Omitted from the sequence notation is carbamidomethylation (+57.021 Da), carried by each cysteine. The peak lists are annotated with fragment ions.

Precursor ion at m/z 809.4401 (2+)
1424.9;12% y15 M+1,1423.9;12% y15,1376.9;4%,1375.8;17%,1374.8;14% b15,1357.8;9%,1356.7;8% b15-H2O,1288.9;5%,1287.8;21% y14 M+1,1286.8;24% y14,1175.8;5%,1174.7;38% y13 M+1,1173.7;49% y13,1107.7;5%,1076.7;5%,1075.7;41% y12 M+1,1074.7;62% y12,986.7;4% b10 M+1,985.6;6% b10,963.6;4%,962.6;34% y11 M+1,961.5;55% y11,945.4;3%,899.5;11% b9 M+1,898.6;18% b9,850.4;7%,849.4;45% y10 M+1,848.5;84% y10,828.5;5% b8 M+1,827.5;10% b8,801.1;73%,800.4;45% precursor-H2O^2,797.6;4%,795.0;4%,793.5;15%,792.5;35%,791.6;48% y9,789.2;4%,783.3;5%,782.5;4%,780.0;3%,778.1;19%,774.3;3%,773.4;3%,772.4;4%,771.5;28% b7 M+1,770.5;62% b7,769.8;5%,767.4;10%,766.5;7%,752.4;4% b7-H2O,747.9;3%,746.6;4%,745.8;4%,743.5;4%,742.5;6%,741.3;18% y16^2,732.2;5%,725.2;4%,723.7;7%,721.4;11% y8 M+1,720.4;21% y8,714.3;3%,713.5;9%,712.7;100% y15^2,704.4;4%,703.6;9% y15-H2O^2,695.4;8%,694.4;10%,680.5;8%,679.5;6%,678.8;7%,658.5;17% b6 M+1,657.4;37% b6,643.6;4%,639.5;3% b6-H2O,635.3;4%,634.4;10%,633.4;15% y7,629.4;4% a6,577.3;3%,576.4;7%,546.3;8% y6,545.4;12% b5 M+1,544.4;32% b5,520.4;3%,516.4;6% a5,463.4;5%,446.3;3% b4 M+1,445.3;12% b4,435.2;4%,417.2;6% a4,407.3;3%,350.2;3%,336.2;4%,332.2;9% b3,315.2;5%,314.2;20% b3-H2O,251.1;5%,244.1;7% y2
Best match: HGHLVILGASSGSSAPK
Confidence: 99%
Precursor error: +1.4 ppm
Cleavages seen: 12 of 16
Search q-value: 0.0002
Protein: FRAS1-related extracellular matrix protein 2 (FREM2, Q5SZK8)
Location: 489-505
Taxon: Homo sapiens
Neutral mass: 1616.866 Da
Order taken from the database: G12-A15, P16-K17

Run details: Sample source (organism): Homo sapiens. Sample details: method: Orbitrap Fusion Lumos, trypsin digest, CID. The digesting enzyme was trypsin. Ion dissociation was performed by CID. MS2 resolution: low (0.5 m/z tolerance).